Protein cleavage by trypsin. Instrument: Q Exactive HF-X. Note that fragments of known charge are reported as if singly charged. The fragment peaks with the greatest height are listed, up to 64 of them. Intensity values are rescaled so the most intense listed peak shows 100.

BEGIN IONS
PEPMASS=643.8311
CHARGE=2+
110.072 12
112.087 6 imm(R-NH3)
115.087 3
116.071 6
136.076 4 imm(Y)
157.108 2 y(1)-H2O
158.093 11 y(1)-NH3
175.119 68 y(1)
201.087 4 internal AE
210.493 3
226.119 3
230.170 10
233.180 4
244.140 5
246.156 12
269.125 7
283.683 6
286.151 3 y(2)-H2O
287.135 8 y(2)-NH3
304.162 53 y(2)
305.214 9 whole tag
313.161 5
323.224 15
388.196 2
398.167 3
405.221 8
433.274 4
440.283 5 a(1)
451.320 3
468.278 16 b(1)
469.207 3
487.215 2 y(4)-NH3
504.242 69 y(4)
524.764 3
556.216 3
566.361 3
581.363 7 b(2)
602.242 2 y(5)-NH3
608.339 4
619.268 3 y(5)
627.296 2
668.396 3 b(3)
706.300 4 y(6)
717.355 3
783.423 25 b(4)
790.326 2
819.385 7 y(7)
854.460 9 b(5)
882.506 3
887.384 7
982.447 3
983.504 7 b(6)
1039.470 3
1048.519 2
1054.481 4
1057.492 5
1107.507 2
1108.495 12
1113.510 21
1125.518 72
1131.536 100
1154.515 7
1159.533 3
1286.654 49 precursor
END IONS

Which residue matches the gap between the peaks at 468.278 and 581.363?
Peak-to-peak difference 113.085; matches leucine or isoleucine (L/I), residue mass 113.084.

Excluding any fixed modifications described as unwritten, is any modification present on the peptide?
Yes, a TMTpro tag on the N-terminus.

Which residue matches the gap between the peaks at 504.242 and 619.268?
Gap 115.026: aspartate (D), residue mass 115.027.

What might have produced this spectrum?
[TMTpro]-YLSDAEER
Reliability: very strong

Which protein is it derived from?
OTU domain-containing protein 7B (OTUD7B, Q6GQQ9), residues 631 to 638.

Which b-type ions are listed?
b1, b2, b3, b4, b5 and b6.